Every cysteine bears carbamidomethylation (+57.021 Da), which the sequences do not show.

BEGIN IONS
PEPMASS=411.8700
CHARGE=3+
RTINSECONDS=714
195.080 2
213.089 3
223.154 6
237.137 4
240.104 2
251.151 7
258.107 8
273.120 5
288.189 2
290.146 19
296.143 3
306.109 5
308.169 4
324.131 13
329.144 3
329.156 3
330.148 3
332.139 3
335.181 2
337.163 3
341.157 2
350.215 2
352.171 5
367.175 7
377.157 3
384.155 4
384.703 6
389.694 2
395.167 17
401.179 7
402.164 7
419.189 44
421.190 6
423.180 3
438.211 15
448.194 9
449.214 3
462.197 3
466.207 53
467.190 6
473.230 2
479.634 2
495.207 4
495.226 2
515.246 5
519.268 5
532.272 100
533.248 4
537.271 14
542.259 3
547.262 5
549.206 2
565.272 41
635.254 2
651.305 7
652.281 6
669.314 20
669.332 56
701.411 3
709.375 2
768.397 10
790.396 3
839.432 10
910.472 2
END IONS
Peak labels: {"223.15": "int(HI-CO)", "251.15": "int(HI)", "258.11": "int(GEA)", "273.12": "y2-NH3", "290.15": "y2", "308.17": "int(AVH)", "324.13": "b3", "329.14": "int(GEAA)", "377.16": "b4-H2O", "384.70": "y6^2", "395.17": "b4", "401.18": "y3-H2O", "402.16": "y3-NH3", "419.19": "y3", "438.21": "a5", "448.19": "b5-H2O", "466.21": "b5", "515.25": "y4-NH3", "532.27": "y4", "547.26": "b6-H2O", "565.27": "b6", "669.33": "y5", "768.40": "y6", "839.43": "y7", "910.47": "y8"}
Match: HGEAAVHIEDR (99%)
Modified residues: none
Theoretical neutral mass: 1232.5898 Da
Precursor error: -1.3 ppm
Intensity explained: 74%
Backbone bonds with an ion: 7 of 10
Protein's organism: Caulobacter vibrioides
Measured neutral mass: 1232.588 Da
Order not fixed by the main ion series: H1-E3, D10-R11

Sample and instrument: Species sampled: Caulobacter vibrioides NA1000. Recorded for this sample: strain: NA1000; medium: PYE. The proteins had been digested by trypsin. Measured on timsTOF Pro.